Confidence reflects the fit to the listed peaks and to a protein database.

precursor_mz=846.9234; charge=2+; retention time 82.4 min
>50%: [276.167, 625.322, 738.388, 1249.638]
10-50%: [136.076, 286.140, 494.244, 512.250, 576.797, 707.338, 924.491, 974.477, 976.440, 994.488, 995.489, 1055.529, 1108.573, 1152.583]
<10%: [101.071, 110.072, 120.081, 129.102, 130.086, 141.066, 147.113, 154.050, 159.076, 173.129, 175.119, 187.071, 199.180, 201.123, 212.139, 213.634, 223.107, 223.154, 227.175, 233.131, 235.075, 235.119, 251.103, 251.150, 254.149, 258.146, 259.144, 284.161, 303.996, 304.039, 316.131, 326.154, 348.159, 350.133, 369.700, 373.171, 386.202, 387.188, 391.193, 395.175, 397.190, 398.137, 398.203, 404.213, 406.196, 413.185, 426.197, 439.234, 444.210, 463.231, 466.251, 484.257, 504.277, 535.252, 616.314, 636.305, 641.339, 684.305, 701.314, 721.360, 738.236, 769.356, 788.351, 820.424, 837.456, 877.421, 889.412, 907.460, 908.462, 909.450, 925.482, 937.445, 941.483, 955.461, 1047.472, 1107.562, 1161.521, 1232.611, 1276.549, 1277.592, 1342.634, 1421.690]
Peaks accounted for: 175.119 = y1 +R; 276.167 = y2 +T; 391.193 = y3 +D; 504.277 = y4 +L; 641.339 = y5 +H; 738.388 = y6 +P; 837.456 = y7 +V; 924.491 = y8 +S; 1055.529 = y9 +M; 1152.583 = y10 +P; 576.797 = y10++; 1249.638 = y11 +P; 625.322 = y11++; 1421.690 = y13 +GD; 159.076 = b2 +AS; 444.210 = b5 +IGD; 769.356 = b8 +PPM; 955.461 = b10 +SV; 259.144 = y2-NH3; 721.360 = y6-NH3; 820.424 = y7-NH3; 907.460 = y8-NH3; 1232.611 = y11-NH3; 616.314 = y11-H2O++; 141.066 = b2-H2O; 254.149 = b3-H2O; 426.197 = b5-H2O; 937.445 = b10-H2O; 173.129 = int(SI-CO); 201.123 = int(SI); 223.154 = int(HL-CO); 235.119 = int(PH); 251.150 = int(HL); 258.146 = int(SIG); 284.161 = int(SVP); 286.140 = int(IGD); 316.131 = int(PMS); 326.154 = int(PPM); 373.171 = int(SIGD); 413.185 = int(PPMS); 463.231 = int(PHLD); 512.250 = int(PPMSV); 110.072 = immonium H; 908.462 = y8-NH3 iso1
Likeliest peptide: ASIGDPPMSVPHLDTR [almost certain]
Elemental formula: C72H117N21O24S
Calculated mass: 1691.8301 Da
Error: +1.3 ppm
Backbone bonds with an ion: 13 of 15
Protein match: Probable malate:quinone oxidoreductase (mqo, A0AAI8QH39)
Protein positions: 288-303
Residues the ladder does not order: A1-S2, G4-D5

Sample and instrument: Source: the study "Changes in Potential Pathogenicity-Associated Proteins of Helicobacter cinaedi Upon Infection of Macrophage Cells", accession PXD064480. Sampled organism(s): Helicobacter cinaedi CCUG 18818 = ATCC BAA-847. The protease here was trypsin. Source instrument: Q Exactive HF.